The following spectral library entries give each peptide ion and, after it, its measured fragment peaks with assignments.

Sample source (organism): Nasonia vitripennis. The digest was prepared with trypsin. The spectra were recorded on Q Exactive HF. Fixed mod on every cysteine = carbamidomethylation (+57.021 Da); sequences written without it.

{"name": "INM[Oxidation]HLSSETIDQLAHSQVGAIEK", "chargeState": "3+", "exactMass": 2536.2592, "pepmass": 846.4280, "mz": [1525.66,1395.70,1150.51,1082.04,1075.51,1075.01,1039.55,1037.44,1013.52,969.51,968.52,967.52,958.47,956.99,913.96,897.43,841.07,840.75,837.38,832.46,831.44,825.09,791.38,771.05,640.85,632.33,625.31,517.29,512.23,484.76,389.23,302.45,276.15,258.14,251.15,228.13,215.14,213.16,187.14,185.16], "intensity": [15.7,15.2,17.4,40.4,45.3,20.3,89.4,18.5,35.6,21.7,77.4,38.5,17.7,100.0,15.5,22.5,17.6,16.1,16.5,22.0,67.2,64.9,17.1,19.2,15.9,21.5,45.1,40.1,18.7,19.4,16.7,23.2,64.5,38.6,16.3,42.5,22.6,16.2,17.9,43.8], "annotation": ["","y13","","y20^2+","b20^2+ isotope","b20^2+","y10","","y19^2+","","y9","","","y18^2+","","b16^2+","","precursor-NH3^3+","","","y8","precursor-CH4SO^3+","","","y12^2+","y12-NH3^2+","b5","y5","b4","y9^2+","y3","","y2","y2-H2O","HL internal","b2","TI internal","","TI-CO internal",""]}
Chance of being right: 0.99

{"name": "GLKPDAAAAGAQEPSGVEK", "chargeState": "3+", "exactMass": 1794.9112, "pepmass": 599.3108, "mz": [1072.52,1001.49,944.46,923.48,873.43,856.41,855.41,852.46,795.44,781.41,745.37,727.36,724.40,682.35,653.36,625.32,616.33,582.32,519.27,470.22,452.21,432.24,428.21,426.73,426.19,398.22,362.70,355.16,341.18,313.18,308.67,276.16,258.14,258.11,257.12,241.08,200.10,147.11,129.10,129.07], "intensity": [8.1,23.5,7.2,10.6,21.5,30.9,6.3,26.4,9.5,6.7,26.1,19.9,47.6,5.3,32.0,5.9,100.0,6.7,8.1,10.5,3.0,7.2,10.4,7.9,5.0,8.3,7.1,7.1,5.1,6.1,13.8,11.9,5.6,6.6,5.4,5.3,14.2,6.1,29.9,9.6], "annotation": ["y11","y10","y9","","y8","y8-NH3","y8-H2O","b10","b9","","y7","y7-H2O","b8","","b7","","y6","b6","y5","PSGVE internal","","y4","y8-H2O^2+","b10^2+","AQEP internal","b9^2+","b8^2+","QEP internal","KPD internal","","y6^2+","y2","y2-H2O","QE internal","GAQ internal","","AQ internal","y1","y1-H2O","AG internal"]}
Chance of being right: 0.99

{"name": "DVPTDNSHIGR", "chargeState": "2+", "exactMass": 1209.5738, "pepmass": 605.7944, "mz": [996.48,979.46,909.42,899.43,798.38,765.35,683.36,652.27,596.78,573.79,569.31,548.28,498.75,490.23,489.74,482.28,481.23,467.25,455.21,450.22,441.21,399.69,345.22,314.13,232.14,215.10,199.11,187.11,175.12,171.11,147.11,136.08,130.09,129.10,120.08,110.07,86.10,84.08], "intensity": [30.6,2.2,3.0,14.5,13.8,2.4,8.2,2.4,1.5,2.7,3.9,2.0,100.0,11.2,7.6,3.9,1.5,1.9,3.5,7.1,1.7,3.2,3.9,4.4,8.5,6.5,6.2,37.7,3.7,5.8,2.9,1.6,1.5,6.0,3.2,3.2,2.0,2.1], "annotation": ["y9","","","y8","y7","","y6","PTDNSH internal","","","y5","y10^2+","y9^2+","","y9-H2O^2+","y4","","","","y8^2+","y8-H2O^2+","y7^2+","y3","PTD internal","y2","b2","PT internal","a2","y1","IG internal","","","","","","imm(H)","imm(L/I)",""]}
Chance of being right: 0.99